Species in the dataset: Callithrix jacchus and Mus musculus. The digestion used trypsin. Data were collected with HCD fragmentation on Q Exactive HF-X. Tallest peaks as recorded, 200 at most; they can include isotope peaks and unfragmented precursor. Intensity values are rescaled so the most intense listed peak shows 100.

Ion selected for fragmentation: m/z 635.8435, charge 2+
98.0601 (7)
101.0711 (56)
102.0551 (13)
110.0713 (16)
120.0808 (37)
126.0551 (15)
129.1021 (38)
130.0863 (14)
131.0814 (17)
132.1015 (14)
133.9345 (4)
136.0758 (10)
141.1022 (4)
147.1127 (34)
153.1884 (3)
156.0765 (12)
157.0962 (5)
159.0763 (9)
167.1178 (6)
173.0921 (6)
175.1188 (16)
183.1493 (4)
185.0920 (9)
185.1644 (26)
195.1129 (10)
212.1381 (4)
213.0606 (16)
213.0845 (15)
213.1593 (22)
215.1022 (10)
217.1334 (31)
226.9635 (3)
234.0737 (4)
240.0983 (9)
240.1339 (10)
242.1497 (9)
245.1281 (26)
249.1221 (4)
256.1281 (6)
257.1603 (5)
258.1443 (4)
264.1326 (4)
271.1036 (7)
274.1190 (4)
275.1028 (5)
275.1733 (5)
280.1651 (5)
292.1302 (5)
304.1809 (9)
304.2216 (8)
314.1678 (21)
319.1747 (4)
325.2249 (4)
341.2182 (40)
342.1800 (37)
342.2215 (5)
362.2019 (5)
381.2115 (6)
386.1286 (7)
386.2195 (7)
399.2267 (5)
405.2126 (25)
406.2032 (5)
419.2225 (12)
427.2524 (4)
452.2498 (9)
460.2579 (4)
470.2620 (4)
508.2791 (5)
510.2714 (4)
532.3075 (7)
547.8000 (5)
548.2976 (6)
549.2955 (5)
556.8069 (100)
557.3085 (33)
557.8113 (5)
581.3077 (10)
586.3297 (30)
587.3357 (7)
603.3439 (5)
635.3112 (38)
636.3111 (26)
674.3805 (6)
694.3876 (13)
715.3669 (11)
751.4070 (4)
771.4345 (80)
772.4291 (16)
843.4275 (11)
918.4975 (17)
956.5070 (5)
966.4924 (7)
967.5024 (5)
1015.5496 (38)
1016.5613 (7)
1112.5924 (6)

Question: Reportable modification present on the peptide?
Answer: Negative.

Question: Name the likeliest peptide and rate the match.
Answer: SAPPFPAAIGSQK
Chance of being right: 99%
Alternative assignments: none close

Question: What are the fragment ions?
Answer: Imm-Q 101.0711 | Imm-F 120.0808 | y1-18 129.1021 | y1-17 130.0863 | a2 131.0814 | y1 147.1127 | b2 159.0763 | int(PAA) 240.1339 | int(AIG) 242.1497 | b3 256.1281 | y2-18 257.1603 | y2-17 258.1443 | y2 275.1733 | int(PPF) 342.1800 | y3 362.2019 | y8^2 386.2195 | y4 419.2225 | y10^2 508.2791 | int(PPFPA) 510.2714 | y5 532.3075 | y11-18^2 547.8000 | y11-17^2 548.2976 | y11^2 556.8069 | y11^2 isotope 557.3085 | y11^2 2nd isotope 557.8113 | int(PPFPAA) 581.3077 | y6 603.3439 | y7 674.3805 | y8 771.4345 | y9 918.4975 | y10 1015.5496 | y10 isotope 1016.5613 | y11 1112.5924

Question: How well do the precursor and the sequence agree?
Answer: Using the theoretical m/z of 635.8431, one obtains an error of +0.6 ppm.